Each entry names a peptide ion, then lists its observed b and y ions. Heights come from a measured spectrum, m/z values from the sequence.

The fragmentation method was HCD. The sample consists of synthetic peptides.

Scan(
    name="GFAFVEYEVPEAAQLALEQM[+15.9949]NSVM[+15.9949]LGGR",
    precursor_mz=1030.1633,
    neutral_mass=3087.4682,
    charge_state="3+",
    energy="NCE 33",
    mzs=np.array([175.119,205.097,232.140,276.134,289.162,402.246,423.203,522.271,549.281,627.284,648.350,651.314,735.382,814.377,849.425,943.420,996.460,1042.488,1124.519,1253.561,1366.645,1410.658,1437.682,1550.766]),
    intensities=np.array([60,56,16,100,84,57,31,25,54,10,21,21,22,13,36,17,20,38,40,40,31,14,33,10]),
    annotation=["y1","b2","y2","b3","y3","y4","b4","b5","y5","y11 2+","y6","b6","y7","b7","y8","b8","y9","b9","y10","y11","y12","b13","y13","y14"]
)

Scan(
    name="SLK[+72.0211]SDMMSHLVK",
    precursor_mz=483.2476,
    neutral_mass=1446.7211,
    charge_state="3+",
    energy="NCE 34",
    mzs=np.array([147.113,201.123,246.181,248.666,292.182,357.702,359.265,401.239,423.222,480.736,496.324,524.252,583.356,603.298,624.310,714.397,845.437,960.464,1047.496]),
    intensities=np.array([83,41,43,5,7,4,42,49,18,11,37,15,100,14,19,94,46,55,69]),
    annotation=["y1","b2","y2","y4 2+","y5 2+","y6 2+","y3","b3","y7 2+","y8 2+","y4","y9 2+","y5","b5","y10 2+","y6","y7","y8","y9"]
)

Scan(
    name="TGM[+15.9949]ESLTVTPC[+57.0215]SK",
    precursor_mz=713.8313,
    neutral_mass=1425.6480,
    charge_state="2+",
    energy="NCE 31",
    mzs=np.array([147.113,159.076,234.145,306.112,394.175,435.154,491.228,496.758,522.186,592.276,835.387,936.434,1325.608]),
    intensities=np.array([100,26,26,39,9,29,3,9,11,2,1,7,7]),
    annotation=["y1","b2","y2","b3","y3","b4","y4","y9 2+","b5","y5","b8","b9","y12"]
)

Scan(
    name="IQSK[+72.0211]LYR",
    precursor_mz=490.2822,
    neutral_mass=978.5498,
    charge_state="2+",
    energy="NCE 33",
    mzs=np.array([175.119,242.150,326.195,329.182,338.182,369.711,433.740,451.266,529.298,651.382,738.414,866.473]),
    intensities=np.array([12,11,1,1,12,2,1,11,1,9,100,35]),
    annotation=["y1","b2","y4 2+","b3","y2","y5 2+","y6 2+","y3","b4","y4","y5","y6"]
)

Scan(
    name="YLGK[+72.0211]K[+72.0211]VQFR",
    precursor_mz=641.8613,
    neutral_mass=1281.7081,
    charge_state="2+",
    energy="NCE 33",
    mzs=np.array([175.119,277.155,322.187,334.176,450.246,475.277,481.271,503.788,534.292,549.314,560.330,734.408,749.430,949.547,1006.568,1119.652]),
    intensities=np.array([16,24,9,42,14,6,1,3,3,21,5,2,36,10,100,8]),
    annotation=["y1","b2","y2","b3","y3","y6 2+","b7 2+","y7 2+","b4","y4","y8 2+","b5","y5","y6","y7","y8"]
)

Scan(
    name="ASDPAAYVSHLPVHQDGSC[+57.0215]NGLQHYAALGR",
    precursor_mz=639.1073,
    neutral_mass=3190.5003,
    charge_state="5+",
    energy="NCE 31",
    mzs=np.array([159.076,175.119,232.140,274.103,345.224,394.214,416.262,442.193,453.891,458.243,487.299,500.230,543.296,605.299,628.624,650.362,676.294,693.997,723.362,731.692,752.360,775.362,777.378,787.421,806.389,809.873,873.902,917.445,941.124,942.432,996.947,1006.470,1040.493,1097.035,1209.590,1388.630]),
    intensities=np.array([91,64,18,5,63,26,4,20,8,11,33,10,20,100,30,26,2,38,8,24,42,34,2,13,47,3,1,34,31,23,8,9,33,5,2,3]),
    annotation=["b2","y1","y2","b3","y3","y7 2+","y4","b5","y12 3+","y8 2+","y5","b10 2+","y10 2+","b12 2+","y17 3+","y6","b7","y19 3+","b14 2+","y20 3+","y14 2+","b8","y21 3+","y7","y22 3+","y15 2+","y16 2+","y25 3+","y26 3+","y17 2+","b19 2+","b29 3+","y19 2+","y20 2+","b12","b26 2+"]
)

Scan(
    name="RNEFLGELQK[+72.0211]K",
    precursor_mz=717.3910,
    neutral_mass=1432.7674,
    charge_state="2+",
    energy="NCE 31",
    mzs=np.array([147.113,271.151,347.229,359.211,400.194,423.709,475.287,547.262,588.372,639.340,644.338,660.346,846.410,887.520,959.495,1034.588,1087.553,1163.631,1277.674,1287.669]),
    intensities=np.array([69,9,100,1,19,6,10,13,20,1,18,32,50,2,39,3,71,3,3,22]),
    annotation=["y1","b2","y2","y5 2+","b3","b7 2+","y3","b4","y4","y10 2+","b10 2+","b5","b7","y7","b8","y8","b9","y9","y10","b10"]
)